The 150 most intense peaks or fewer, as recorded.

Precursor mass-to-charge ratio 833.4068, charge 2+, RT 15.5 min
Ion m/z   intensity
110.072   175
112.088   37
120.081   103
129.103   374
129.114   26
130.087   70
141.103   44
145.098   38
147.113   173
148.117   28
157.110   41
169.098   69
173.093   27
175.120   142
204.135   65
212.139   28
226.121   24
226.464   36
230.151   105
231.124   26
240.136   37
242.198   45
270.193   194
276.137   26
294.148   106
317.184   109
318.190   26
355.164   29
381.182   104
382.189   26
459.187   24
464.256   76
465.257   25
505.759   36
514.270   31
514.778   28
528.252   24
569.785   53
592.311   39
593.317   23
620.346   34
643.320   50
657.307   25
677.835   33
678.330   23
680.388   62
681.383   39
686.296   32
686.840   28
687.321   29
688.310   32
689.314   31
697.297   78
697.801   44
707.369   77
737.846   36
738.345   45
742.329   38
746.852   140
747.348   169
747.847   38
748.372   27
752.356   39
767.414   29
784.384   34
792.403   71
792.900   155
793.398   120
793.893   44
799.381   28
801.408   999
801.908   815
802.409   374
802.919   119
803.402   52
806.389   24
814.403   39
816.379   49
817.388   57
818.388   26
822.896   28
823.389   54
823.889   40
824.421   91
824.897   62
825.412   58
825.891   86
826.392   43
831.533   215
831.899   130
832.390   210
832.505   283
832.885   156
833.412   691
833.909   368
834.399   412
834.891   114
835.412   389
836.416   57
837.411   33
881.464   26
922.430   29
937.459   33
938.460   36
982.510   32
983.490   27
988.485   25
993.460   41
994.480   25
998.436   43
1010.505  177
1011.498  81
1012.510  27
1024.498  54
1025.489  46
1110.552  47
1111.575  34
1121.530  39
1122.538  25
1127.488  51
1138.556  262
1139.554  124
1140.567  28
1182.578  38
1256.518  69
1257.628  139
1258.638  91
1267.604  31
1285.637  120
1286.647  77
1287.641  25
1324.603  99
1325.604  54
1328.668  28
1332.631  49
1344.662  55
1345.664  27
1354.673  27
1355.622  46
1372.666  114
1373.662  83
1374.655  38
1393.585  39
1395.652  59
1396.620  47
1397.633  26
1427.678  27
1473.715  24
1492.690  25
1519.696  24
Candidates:
- RLPGQQSGGEQFSM(ox)K - confident
PTMs: oxidation on M14
Elemental formula: C69H112N22O24S
Cleavages seen: 9 of 14
Fragment assignments: 112.088 is imm R-NH3; 120.081 is imm F; 129.103 is y1-H2O; 129.114 is a1; 130.087 is y1-NH3; 147.113 is y1; 148.117 is y1 M+1; 230.151 is y2-CH4SO; 242.198 is a2; 270.193 is b2; 276.137 is y2-H2O; 294.148 is y2; 317.184 is y3-CH4SO; 318.190 is y3-CH4SO M+1; 381.182 is y3; 382.189 is y3 M+1; 505.759 is b10^2; 528.252 is y4; 569.785 is b11^2; 592.311 is y5-CH4SO; 593.317 is y5-CH4SO M+1; 643.320 is b12^2; 677.835 is b13-H2O^2; 680.388 is b6; 686.840 is b13^2; 746.852 is y14-NH3^2; 747.348 is y14-NH3^2 M+1; 747.847 is y14-NH3^2 M+2; 767.414 is b7; 801.408 is prec-CH4SO^2; 801.908 is prec-CH4SO^2 M+1; 802.409 is prec-CH4SO^2 M+2; 824.897 is prec-NH3^2; 833.412 is prec^2; 833.909 is prec^2 M+1; 881.464 is b9; 922.430 is y9-CH4SO; 982.510 is a10; 1010.505 is b10; 1121.530 is b11-NH3; 1122.538 is b11-NH3 M+1; 1138.556 is b11; 1139.554 is b11 M+1; 1140.567 is b11 M+2; 1285.637 is b12; 1286.647 is b12 M+1; 1287.641 is b12 M+2; 1332.631 is y13-CH4SO; 1344.662 is a13; 1345.664 is a13 M+1; 1372.666 is b13; 1373.662 is b13 M+1; 1374.655 is b13 M+2; 1396.620 is y13; 1397.633 is y13 M+1; 1492.690 is y14-NH3; 1519.696 is b14
Apparently also in the isolation window: TAPAGENSTESSSSLAR, 2+, precursor 832.89. Ions: 173.093 is b2; 175.120 is y1; 707.369 is y7; 836.416 is y8; 937.459 is y9; 1024.498 is y10; 1324.603 is y13

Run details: Proteolysis was carried out with trypsin. Method used for fragmentation: HCD.